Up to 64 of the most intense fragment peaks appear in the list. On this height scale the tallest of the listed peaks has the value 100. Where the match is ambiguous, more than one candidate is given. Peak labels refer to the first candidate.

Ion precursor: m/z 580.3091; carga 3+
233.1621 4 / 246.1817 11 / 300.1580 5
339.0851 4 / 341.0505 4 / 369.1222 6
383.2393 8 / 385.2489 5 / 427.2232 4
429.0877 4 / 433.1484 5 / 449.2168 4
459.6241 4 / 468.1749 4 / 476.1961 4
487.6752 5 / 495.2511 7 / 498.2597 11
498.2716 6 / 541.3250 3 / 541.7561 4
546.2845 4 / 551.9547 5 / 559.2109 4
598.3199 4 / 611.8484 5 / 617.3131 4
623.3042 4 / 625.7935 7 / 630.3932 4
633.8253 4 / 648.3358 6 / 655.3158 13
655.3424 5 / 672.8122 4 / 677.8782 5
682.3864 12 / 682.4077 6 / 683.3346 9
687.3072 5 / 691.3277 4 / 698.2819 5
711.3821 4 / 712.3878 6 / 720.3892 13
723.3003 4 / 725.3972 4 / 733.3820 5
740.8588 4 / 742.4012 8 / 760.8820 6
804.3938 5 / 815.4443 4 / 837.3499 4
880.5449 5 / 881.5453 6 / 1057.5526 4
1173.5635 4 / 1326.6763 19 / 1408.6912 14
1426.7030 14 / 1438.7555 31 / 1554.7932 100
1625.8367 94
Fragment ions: [(246.1817, "y2 +VK"), (383.2393, "y3 +H"), (498.2716, "y4 +D"), (682.3864, "y6 +AI"), (598.3199, "y10^2"), (1326.6763, "y11 +M"), (720.3892, "y12^2 +L"), (1554.7932, "y13 +D"), (1625.8367, "y14 +A"), (300.1580, "b3 +LAD"), (1057.5526, "b9"), (655.3424, "y11-NH3^2"), (711.3821, "y12-H2O^2")]
Possible identities:
1. LADLMDRLEAIDHVK - 0.99
Molecular formula: C75H127N21O24S; Calculated mass: 1737.9084 Da; Mass error: -1.7 ppm; Organism: Caulobacter vibrioides; Residues whose order the peaks leave open: D6-E9, A10-I11, V14-K15

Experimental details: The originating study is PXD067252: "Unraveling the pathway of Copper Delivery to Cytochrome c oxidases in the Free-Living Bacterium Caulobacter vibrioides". Taxonomy: Caulobacter vibrioides NA1000. Recorded for this sample: strain: NA1000; material: whole cells. Digestion protease: trypsin. The instrument used was timsTOF Pro.